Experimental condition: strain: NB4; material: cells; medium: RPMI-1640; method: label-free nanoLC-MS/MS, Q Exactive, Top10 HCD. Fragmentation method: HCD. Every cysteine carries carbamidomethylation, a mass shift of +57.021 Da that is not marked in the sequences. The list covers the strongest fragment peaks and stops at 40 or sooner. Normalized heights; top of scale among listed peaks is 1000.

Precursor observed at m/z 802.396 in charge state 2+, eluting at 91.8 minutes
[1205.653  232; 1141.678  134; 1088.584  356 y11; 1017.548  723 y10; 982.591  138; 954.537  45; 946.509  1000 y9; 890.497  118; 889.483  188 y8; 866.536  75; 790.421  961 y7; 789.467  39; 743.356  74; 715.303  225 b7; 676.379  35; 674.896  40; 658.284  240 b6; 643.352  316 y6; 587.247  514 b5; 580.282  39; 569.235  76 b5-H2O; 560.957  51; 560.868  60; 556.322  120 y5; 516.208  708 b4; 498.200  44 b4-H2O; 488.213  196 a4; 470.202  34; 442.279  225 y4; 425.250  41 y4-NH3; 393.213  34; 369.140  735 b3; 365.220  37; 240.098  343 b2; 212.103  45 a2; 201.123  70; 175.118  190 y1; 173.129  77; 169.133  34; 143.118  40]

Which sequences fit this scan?
[Gln->pyro-Glu]-QQEFAAGVFSNPAVR
Chance of being right: 0.99

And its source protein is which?
Secretory carrier-associated membrane protein 3 (SCAMP3, O14828), residues 315 to 329.

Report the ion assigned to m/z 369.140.
It is b3 at m/z 369.140: the first 3 residues (QQE), charge 1+.

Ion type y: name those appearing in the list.
y1, y4, y5, y6, y7, y8, y9, y10 and y11.